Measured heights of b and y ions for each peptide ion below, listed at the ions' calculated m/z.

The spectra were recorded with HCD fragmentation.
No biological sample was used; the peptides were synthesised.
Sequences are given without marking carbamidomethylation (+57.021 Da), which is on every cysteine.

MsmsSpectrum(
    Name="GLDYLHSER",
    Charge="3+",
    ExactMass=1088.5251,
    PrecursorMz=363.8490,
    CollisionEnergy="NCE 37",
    peakList=[
    (171.113, 120, "b2"),
    (175.119, 659, "y1"),
    (264.630, 809, "y4²⁺"),
    (304.162, 130, "y2"),
    (321.172, 100, "y5²⁺"),
    (391.194, 999, "y3"),
    (402.704, 20, "y6²⁺"),
    (460.217, 10, "y7²⁺"),
    (528.253, 929, "y4"),
    (641.337, 330, "y5"),
    (804.400, 10, "y6")
]
)

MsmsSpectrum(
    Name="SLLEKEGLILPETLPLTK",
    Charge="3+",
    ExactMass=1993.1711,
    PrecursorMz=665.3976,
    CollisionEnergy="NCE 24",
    peakList=[
    (201.123, 70, "b2"),
    (248.160, 10, "y2"),
    (314.207, 20, "b3"),
    (435.750, 20, "b8²⁺"),
    (443.250, 20, "b4"),
    (449.766, 999, "y8²⁺"),
    (458.297, 90, "y4"),
    (492.292, 90, "b9²⁺"),
    (506.308, 160, "y9²⁺"),
    (548.834, 50, "b10²⁺"),
    (571.381, 20, "y5"),
    (672.429, 90, "y6"),
    (700.388, 10, "b6"),
    (757.409, 10, "b7"),
    (801.472, 60, "y7"),
    (840.993, 30, "y15²⁺"),
    (870.493, 210, "b8"),
    (897.535, 120, "y16²⁺"),
    (898.524, 979, "y8"),
    (983.577, 509, "b9"),
    (1011.608, 60, "y9"),
    (1096.661, 270, "b10")
]
)

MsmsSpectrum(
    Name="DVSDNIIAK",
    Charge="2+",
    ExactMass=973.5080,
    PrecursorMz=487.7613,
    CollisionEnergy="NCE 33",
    peakList=[
    (147.113, 110, "y1"),
    (215.103, 220, "b2"),
    (218.150, 220, "y2"),
    (302.135, 20, "b3"),
    (331.234, 270, "y3"),
    (444.318, 50, "y4"),
    (558.361, 140, "y5"),
    (644.289, 10, "b6"),
    (673.388, 110, "y6"),
    (760.420, 999, "y7")
]
)

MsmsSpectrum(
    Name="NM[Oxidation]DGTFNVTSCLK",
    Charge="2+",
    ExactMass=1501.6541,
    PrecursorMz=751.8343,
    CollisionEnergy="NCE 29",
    peakList=[
    (147.113, 519, "y1"),
    (260.197, 220, "y2"),
    (262.086, 949, "b2"),
    (377.113, 270, "b3"),
    (420.228, 250, "y3"),
    (434.134, 100, "b4"),
    (507.260, 460, "y4"),
    (535.182, 70, "b5"),
    (608.307, 999, "y5"),
    (694.813, 60, "y12²⁺"),
    (707.376, 380, "y6"),
    (821.419, 609, "y7"),
    (895.361, 70, "b8"),
    (968.487, 669, "y8"),
    (1069.535, 270, "y9"),
    (1126.556, 549, "y10"),
    (1241.583, 969, "y11")
]
)